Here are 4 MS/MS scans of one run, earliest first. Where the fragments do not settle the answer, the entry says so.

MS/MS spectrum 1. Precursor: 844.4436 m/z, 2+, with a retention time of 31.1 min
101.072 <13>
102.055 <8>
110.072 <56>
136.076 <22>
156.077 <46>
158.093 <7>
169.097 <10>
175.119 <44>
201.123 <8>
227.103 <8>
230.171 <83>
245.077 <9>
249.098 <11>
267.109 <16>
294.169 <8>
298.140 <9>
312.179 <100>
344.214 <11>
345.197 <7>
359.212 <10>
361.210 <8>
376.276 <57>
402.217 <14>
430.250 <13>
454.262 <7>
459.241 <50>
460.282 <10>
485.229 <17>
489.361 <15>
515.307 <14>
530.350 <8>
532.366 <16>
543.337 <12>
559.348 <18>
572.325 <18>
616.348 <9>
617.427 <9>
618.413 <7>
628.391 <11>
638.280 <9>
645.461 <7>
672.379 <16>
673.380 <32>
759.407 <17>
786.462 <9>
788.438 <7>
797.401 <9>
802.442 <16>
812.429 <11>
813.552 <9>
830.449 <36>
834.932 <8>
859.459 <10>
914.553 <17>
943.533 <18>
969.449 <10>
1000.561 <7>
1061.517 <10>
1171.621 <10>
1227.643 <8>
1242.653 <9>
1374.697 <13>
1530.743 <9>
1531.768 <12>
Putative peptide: (+229.16)-NDITLSGLESDHR as its M+2 isotope
Estimated confidence: confident, 99%
Protein's organism: Homo sapiens
Order not shown by the fragments: S6-D11
Peak labels:
* 102.06 = imm(E)
* 110.07 = imm(H)
* 158.09 = y_1-NH3
* 175.12 = y_1
* 230.17 = whole tag
* 294.17 = y_2-H2O
* 312.18 = y_2
* 344.21 = b_1
* 459.24 = b_2
* 572.33 = b_3
* 673.38 = b_4
* 786.46 = b_5
* 834.93 = prec-NH3++
* 1227.64 = y_11
* 1242.65 = b_10-NH3
* 1374.70 = b_11

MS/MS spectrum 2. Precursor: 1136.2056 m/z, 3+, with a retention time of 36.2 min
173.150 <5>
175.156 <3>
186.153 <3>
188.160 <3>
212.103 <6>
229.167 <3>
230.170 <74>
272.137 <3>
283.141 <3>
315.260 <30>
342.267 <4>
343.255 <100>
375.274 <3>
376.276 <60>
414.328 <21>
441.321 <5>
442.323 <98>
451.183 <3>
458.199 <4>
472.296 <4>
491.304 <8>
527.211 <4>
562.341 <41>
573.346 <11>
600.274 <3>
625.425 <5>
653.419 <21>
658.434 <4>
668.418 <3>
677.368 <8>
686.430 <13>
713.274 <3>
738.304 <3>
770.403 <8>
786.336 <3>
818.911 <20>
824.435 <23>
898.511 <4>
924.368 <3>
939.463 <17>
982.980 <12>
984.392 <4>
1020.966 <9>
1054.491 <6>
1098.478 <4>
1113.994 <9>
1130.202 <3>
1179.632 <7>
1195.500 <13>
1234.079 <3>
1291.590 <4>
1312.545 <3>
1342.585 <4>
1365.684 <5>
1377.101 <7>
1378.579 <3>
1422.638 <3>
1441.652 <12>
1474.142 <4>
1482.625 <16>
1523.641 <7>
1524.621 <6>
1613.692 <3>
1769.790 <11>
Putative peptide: (+229.16)-LVPNPGQEDADRDGVGDVC(+57.02)QDDFDADK(+229.16) as its M+1 isotope
Estimated confidence: confident, 99%
Protein's organism: Homo sapiens
Order not shown by the fragments: P3-N4, P5-D9, A10-D11, R12-D13, G14-V15, G16-D17, C19-Q20
Peak labels:
* 212.10 = PN internal
* 230.17 = whole tag
* 272.14 = DR internal
* 283.14 = PGQ internal
* 315.26 = a_1
* 343.26 = b_1
* 376.28 = y_1
* 414.33 = a_2
* 442.32 = b_2
* 458.20 = DADR internal
* 491.30 = y_2
* 527.21 = PGQED internal
* 562.34 = y_3
* 625.43 = a_4
* 653.42 = b_4
* 677.37 = y_4
* 818.91 = b_13++
* 824.44 = y_5
* 939.46 = y_6
* 982.98 = b_17++
* 1020.97 = y_16++
* 1054.49 = y_7
* 1113.99 = y_18++
* 1130.20 = prec-NH3+++
* 1179.63 = b_9
* 1234.08 = b_21++
* 1291.59 = b_22++
* 1342.59 = y_9
* 1365.68 = b_11
* 1377.10 = y_23++
* 1422.64 = b_24++
* 1441.65 = y_10
* 1474.14 = y_25-NH3++
* 1613.69 = y_12
* 1769.79 = y_14

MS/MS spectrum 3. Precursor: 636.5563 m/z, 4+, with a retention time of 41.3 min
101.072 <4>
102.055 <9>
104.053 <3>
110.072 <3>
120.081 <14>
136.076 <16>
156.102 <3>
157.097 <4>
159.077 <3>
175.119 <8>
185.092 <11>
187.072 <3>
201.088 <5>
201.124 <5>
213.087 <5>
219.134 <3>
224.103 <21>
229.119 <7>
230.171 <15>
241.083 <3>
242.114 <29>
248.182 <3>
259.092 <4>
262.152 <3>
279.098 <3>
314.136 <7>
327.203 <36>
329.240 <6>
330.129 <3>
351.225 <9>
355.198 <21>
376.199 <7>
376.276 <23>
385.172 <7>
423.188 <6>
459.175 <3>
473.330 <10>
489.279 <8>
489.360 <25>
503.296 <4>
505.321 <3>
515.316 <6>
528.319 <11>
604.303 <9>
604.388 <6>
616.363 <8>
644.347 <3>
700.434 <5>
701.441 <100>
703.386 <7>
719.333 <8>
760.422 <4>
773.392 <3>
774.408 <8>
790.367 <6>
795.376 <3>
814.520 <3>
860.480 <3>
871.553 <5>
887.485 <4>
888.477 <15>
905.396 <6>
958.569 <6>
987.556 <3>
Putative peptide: (+229.16)-VWTSGQVEEYDLDADDINSR as its M+2 isotope
Estimated confidence: confident, 99%
Protein's organism: Homo sapiens
Order not shown by the fragments: E8-L12
Peak labels:
* 101.07 = imm(Q)
* 102.06 = imm(E)
* 136.08 = imm(Y)
* 175.12 = y_1
* 230.17 = whole tag
* 262.15 = y_2
* 329.24 = b_1
* 376.20 = y_3
* 489.28 = y_4
* 515.32 = b_2
* 604.30 = y_5
* 616.36 = b_3
* 703.39 = b_4
* 719.33 = y_6
* 760.42 = b_5
* 790.37 = y_7
* 860.48 = a_6
* 888.48 = b_6
* 905.40 = y_8
* 987.56 = b_7

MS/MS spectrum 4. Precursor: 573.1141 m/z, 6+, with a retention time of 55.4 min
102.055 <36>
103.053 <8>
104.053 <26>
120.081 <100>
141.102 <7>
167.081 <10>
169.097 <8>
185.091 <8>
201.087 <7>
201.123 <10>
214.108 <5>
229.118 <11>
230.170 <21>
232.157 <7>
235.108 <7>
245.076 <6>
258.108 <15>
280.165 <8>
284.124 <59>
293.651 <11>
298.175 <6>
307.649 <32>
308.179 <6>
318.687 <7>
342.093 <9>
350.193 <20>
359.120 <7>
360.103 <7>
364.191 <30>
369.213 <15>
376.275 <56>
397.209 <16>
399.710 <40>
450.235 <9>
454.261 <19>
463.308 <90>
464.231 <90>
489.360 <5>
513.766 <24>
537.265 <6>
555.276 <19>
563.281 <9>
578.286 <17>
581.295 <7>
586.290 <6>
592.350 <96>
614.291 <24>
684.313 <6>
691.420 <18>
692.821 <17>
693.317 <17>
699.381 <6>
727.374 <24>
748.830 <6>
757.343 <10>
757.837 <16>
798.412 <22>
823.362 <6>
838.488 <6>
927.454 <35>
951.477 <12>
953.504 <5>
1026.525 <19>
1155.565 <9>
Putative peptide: (+229.16)-SHC(+57.02)IAEVEN(+0.98)DEMPADLPSLAADFVESK(+229.16)
Estimated confidence: leaning, 65%
Also possible: (+229.16)-SHC(+57.02)IAEVENDEMPADLPSLAADFVESK(+229.16) as its M+1 isotope, doubtful, 10%; anything else, doubtful, 25%
Either deamidation, or the instrument picked a heavier isotope.
Peak labels under the best match:
* 102.06 = imm(E)
* 104.05 = imm(M)
* 120.08 = imm(F)
* 141.10 = PA-CO internal
* 167.08 = PS-H2O internal
* 169.10 = PA internal
* 185.09 = PS internal
* 201.09 = AE internal
* 201.12 = SL internal
* 229.12 = EV internal
* 230.17 = whole tag
* 232.16 = y_2++
* 245.08 = EN(+0.98) internal
* 258.11 = AAD internal
* 280.17 = LPS-H2O internal
* 284.12 = PAD internal
* 298.18 = LPS internal
* 307.65 = b_3++
* 342.09 = EN(+0.98)D-H2O internal
* 360.10 = EN(+0.98)D internal
* 364.19 = b_4++
* 369.21 = PSLA internal
* 376.28 = y_1
* 397.21 = PADL internal
* 399.71 = b_5++
* 454.26 = b_2
* 463.31 = y_2
* 464.23 = b_6++
* 513.77 = b_7++
* 555.28 = PSLAAD internal
* 578.29 = b_8++
* 581.30 = PADLPS internal
* 586.29 = a_3
* 592.35 = y_3
* 614.29 = b_3
* 684.31 = b_10-H2O++
* 691.42 = y_4
* 693.32 = b_10++
* 699.38 = a_4
* 727.37 = b_4
* 748.83 = b_11-H2O++
* 757.84 = b_11++
* 798.41 = b_5
* 823.36 = b_12++
* 838.49 = y_5
* 927.45 = b_6
* 1026.53 = b_7
* 1155.57 = b_8

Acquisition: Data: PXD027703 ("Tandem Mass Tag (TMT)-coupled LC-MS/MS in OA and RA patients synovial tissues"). Sample organism: Homo sapiens. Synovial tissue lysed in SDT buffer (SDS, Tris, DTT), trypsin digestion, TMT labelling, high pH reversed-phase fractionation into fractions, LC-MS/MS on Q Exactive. Digestion enzyme: trypsin. Measured on Q Exactive (HCD).